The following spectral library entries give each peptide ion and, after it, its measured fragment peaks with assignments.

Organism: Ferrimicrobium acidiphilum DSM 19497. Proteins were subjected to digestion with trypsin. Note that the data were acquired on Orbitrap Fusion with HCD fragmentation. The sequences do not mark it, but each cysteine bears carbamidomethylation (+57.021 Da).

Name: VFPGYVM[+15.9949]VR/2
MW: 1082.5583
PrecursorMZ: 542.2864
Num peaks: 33
120.080 88 imm F
122.052 11
127.086 13 int PG-CO
155.082 29 int PG
158.699 14
173.384 53
173.403 79
175.119 16 y1
185.164 43
213.159 14
219.149 205 a2
247.144 112 b2
318.144 31 int PGY
319.158 13
378.962 15
387.219 78 y7-CH4SO^2
419.218 999 y7^2
427.884 24
432.492 16
492.751 44 y8^2
510.819 127
520.288 51 y4
564.276 16 b5
592.798 50
596.126 16
621.300 91
636.323 17
641.321 252
676.378 18 y6-CH4SO
683.356 55 y5
740.376 195 y6
773.430 144 y7-CH4SO
837.429 370 y7
Match confidence: 0.99

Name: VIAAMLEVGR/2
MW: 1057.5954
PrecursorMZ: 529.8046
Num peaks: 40
129.066 27
132.081 19
173.398 58
185.165 430 a2
187.087 27
199.181 26
213.160 235 b2
227.176 17
232.140 18 y2
256.165 15 int IAA
260.140 147
274.122 14 int AAM
284.197 124 b3
288.134 109
327.238 14 a4
331.209 48 y3
352.694 17 y6^2
355.234 41 b4
373.190 17
387.205 16 int IAAM
397.256 33
460.252 89 y4
470.755 14
479.271 19
486.280 18
496.323 27
512.266 21
573.337 164 y5
624.385 39
625.350 33
658.399 34
659.399 67
704.376 211 y6
771.452 323
775.414 238 y7
799.376 16
829.499 20
830.507 41
846.451 999 y8
959.535 46 y9
Match confidence: 0.99

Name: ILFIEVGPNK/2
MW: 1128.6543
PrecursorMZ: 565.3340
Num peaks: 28
120.081 54 imm F
170.002 11
173.384 21
173.402 50
199.181 398 a2
227.176 284 b2
233.165 88
236.424 12
261.159 61 y2
346.812 15
358.209 53 y3
359.344 12
374.244 85 b3
390.203 36 int FIE
415.230 134 y4
452.250 43 y8^2
459.339 15
508.798 14 y9^2
514.299 132 y5
584.494 13
608.309 15
625.334 30 y6-H2O
643.343 257 y6
756.426 314 y7
903.286 24
903.494 999 y8
903.703 19
1016.576 169 y9
Match confidence: 0.99

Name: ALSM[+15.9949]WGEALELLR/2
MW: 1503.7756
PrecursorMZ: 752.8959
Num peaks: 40
157.134 122 a2
173.388 397
173.407 160
175.119 90 y1
185.128 150 b2
235.076 188 int SM[+15.9949]
254.149 75 b3-H2O
272.161 144 b3
401.187 144 b4-H2O
401.283 74 y3
419.191 71 b4
530.327 140 y4
531.338 74
577.281 110 a5
605.279 82 b5
617.820 103
629.335 85
643.422 133 y5
644.415 66
660.835 142 y11^2
661.340 180 y11^2 iso1
714.455 263 y6
720.897 129 precursor-CH4SO^2
721.398 190 precursor-CH4SO^2 iso1
804.387 141
843.497 202 y7
897.421 71
900.519 999 y8
903.466 169
929.471 72
1016.544 182
1023.956 95
1024.469 152
1086.598 814 y9
1087.601 828 y9 iso1
1163.611 192
1234.630 105
1256.678 89
1320.663 118 y11
1321.669 166 y11 iso1
Match confidence: 0.99

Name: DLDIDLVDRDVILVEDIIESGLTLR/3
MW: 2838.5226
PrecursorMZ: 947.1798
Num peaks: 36
159.828 100
173.382 302
173.401 999
178.570 100
195.357 104
232.012 115
302.514 119
389.253 156 y3
457.226 162 b4
559.356 370 y5
570.316 135
646.392 500 y6
691.856 243 b12^2
748.398 205 b13^2
748.917 210
775.435 577 y7
776.429 211
797.951 130 b14^2
798.441 200
816.323 134
888.516 666 y8
919.966 171 b16^2
976.227 125
981.029 136
1001.595 214 y9
1037.310 121
1039.563 154
1057.020 142
1116.628 401 y10
1245.681 360 y11
1268.664 142
1269.641 513 b11
1344.739 157 y12
1345.730 195
1382.714 880 b12
1495.802 340 b13
Match confidence: 0.98

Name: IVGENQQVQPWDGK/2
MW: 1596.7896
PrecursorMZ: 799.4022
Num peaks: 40
185.165 232 a2
204.134 99 y2
213.160 115 b2
243.109 29 int NQ
270.182 47 b3
319.162 139 y3
371.168 27 int NQQ
399.167 55 int PWD
399.225 30 b4
505.242 61 y4
513.268 33 b5
557.231 32
584.284 81 y5-H2O
602.295 999 y5
624.301 48 b6-NH3
639.276 55
641.329 34 b6
656.302 62 y11-NH3^2
712.343 105 y6-H2O
713.329 227 y6-NH3
730.353 118 y6
752.360 54 b7-NH3
767.337 36
769.386 51 b7
784.362 43
829.422 178 y7
851.430 48 b8-NH3
866.403 30
868.455 57 b8
940.455 67 y8-NH3
957.480 126 y8
979.489 45 b9-NH3
996.511 64 b9
1068.513 54 y9-NH3
1085.536 71 y9
1182.542 29
1199.582 142 y10
1328.618 28 y11
1368.620 54 y12-NH3
1385.645 341 y12
Match confidence: 0.99